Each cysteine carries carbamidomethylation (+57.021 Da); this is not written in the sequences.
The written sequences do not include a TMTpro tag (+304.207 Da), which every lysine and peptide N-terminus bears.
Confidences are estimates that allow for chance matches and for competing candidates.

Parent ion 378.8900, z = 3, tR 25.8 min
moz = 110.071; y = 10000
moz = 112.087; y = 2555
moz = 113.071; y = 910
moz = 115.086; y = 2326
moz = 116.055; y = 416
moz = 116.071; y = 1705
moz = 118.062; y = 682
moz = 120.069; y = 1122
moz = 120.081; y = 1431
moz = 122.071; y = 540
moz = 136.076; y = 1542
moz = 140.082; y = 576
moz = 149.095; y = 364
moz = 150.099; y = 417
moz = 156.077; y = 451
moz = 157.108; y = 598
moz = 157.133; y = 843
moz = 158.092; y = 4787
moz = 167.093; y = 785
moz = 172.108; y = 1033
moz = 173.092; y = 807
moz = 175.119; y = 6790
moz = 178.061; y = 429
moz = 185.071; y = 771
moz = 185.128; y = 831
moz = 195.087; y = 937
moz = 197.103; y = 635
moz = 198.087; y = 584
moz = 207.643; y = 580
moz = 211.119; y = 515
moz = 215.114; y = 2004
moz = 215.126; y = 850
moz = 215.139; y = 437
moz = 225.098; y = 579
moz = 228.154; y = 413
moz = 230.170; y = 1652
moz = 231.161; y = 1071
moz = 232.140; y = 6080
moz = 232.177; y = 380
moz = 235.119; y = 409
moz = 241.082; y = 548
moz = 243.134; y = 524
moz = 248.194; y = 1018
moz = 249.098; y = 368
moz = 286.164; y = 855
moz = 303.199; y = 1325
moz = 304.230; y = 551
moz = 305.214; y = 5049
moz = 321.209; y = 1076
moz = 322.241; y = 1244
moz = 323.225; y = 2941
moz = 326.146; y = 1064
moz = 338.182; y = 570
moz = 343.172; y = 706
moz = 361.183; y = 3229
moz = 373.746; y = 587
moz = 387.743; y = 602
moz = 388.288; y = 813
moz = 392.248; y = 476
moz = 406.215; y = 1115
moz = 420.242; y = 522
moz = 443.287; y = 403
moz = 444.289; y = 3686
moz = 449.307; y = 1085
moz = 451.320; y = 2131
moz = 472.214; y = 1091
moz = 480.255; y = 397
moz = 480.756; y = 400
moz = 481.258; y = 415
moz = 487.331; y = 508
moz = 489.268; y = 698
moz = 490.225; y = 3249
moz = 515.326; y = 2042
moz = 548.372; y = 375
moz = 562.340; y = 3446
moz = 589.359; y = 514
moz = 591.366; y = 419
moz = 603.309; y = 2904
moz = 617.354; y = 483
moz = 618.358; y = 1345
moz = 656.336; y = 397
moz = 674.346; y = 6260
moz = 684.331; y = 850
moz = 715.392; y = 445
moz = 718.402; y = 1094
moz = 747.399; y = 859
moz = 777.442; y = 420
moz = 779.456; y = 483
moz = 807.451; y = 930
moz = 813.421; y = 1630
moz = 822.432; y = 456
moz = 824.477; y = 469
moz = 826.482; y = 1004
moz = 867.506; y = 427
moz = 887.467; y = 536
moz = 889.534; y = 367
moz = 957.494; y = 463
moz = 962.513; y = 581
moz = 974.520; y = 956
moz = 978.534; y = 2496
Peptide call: RALEEGR
Confidence: fairly high
Other contenders: RAIEEGR - very low
Mods: only the fixed ones
Calculated monoisotopic mass: 1133.6478 Da
Error: +0.4 ppm
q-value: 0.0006
Order not fixed by the main ion series: none
Annotated peaks (top candidate): 112.087 (imm R-NH3); 157.108 (y1-H2O); 158.092 (y1-NH3); 175.119 (y1); 215.114 (y2-NH3); 231.161 (b1(2+)); 232.140 (y2); 305.214 (intact tag); 323.225 (b3(2+)); 343.172 (y3-H2O); 361.183 (y3); 387.743 (b4(2+)); 472.214 (y4-H2O); 490.225 (y4); 515.326 (b2-NH3); 603.309 (y5); 656.336 (y6-H2O); 674.346 (y6)

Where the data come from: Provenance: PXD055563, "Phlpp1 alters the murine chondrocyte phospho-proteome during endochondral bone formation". The specimen is from Mus musculus. Sample conditions: material: chondrocytes; extract: total protein (unenriched); fraction: 05. Enzymatic digestion was performed using trypsin. Which instrument? Orbitrap Fusion Lumos.